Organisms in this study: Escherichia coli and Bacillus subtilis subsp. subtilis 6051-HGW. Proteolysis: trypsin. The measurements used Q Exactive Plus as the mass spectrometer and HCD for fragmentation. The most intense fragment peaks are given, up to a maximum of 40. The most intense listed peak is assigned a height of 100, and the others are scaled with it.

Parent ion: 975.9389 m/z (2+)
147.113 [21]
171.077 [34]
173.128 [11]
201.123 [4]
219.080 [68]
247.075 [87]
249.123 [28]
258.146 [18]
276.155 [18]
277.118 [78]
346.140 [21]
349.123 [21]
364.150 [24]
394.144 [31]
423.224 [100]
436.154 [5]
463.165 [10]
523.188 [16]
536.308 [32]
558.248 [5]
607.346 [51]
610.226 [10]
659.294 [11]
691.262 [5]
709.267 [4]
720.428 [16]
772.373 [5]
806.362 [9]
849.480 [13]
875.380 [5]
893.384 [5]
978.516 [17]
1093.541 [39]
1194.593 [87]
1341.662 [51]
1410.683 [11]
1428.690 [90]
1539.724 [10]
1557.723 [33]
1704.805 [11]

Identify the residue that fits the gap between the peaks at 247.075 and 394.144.
That is a gap of 147.069, so it matches phenylalanine (F) (residue mass 147.068).

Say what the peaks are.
{"147.113": "y1", "276.155": "y2", "423.224": "y3", "536.308": "y4", "607.346": "y5", "720.428": "y6", "849.480": "y7", "978.516": "y8", "1093.541": "y9", "1194.593": "y10", "1341.662": "y11", "1428.690": "y12", "1557.723": "y13", "1704.805": "y14", "247.075": "b2", "394.144": "b3", "523.188": "b4", "258.146": "y2-H2O", "1410.683": "y12-H2O", "1539.724": "y13-H2O", "219.080": "a2", "249.123": "int. FT", "277.118": "int. FE", "346.140": "int. FES-H2O", "364.150": "int. FES"}

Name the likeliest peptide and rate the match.
DMFESFTDEEIAIFEK - confident, 99%

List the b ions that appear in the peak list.
b2, b3 and b4.

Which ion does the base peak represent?
m/z 423.224 is due to y3, that is, the last 3 residues (FEK), charge 1+.